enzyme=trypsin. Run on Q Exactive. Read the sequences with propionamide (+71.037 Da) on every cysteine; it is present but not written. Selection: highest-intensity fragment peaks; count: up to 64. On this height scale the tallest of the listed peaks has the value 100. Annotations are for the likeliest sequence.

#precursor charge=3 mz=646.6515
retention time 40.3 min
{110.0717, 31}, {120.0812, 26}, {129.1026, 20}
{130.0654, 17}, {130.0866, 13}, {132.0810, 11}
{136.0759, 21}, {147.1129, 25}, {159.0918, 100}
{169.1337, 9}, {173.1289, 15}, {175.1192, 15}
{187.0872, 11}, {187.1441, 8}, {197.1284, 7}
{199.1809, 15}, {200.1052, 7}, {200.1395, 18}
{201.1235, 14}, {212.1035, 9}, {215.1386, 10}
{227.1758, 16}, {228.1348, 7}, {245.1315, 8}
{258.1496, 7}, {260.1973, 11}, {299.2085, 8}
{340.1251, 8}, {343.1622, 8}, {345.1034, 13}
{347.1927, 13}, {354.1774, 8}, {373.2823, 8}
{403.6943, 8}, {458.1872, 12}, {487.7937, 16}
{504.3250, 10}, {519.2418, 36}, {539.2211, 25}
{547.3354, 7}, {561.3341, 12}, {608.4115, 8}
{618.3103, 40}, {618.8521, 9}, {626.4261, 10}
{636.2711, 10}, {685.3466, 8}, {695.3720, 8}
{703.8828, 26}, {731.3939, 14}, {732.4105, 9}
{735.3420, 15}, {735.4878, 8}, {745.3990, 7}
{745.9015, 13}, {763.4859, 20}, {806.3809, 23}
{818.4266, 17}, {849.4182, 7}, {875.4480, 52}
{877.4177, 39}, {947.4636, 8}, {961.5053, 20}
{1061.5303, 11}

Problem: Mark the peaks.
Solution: 147.11 -> y1 +K | 347.19 -> y3 +AE | 519.24 -> y5 +GD | 618.31 -> y6 +V | 731.39 -> y7 +I | 818.43 -> y8 +S | 875.45 -> y9 +G | 1061.53 -> y10 +W | 200.11 -> b2 +AQ | 539.22 -> b5 +HSD | 636.27 -> b6 +P | 735.34 -> b7 +V | 806.38 -> b8 +A | 403.69 -> b8^2+ | 877.42 -> b9 +A | 129.10 -> y1-H2O | 130.09 -> y1-NH3 | 849.42 -> a9 | 169.13 -> internal PV-CO | 173.13 -> internal SI-CO | 197.13 -> internal PV | 201.12 -> internal SI | 340.13 -> internal HSD | 343.16 -> internal VGDA | 110.07 -> imm H | 159.09 -> imm W

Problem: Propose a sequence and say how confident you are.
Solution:
1. AQHSDPVAAWGSIVGDAEK - secure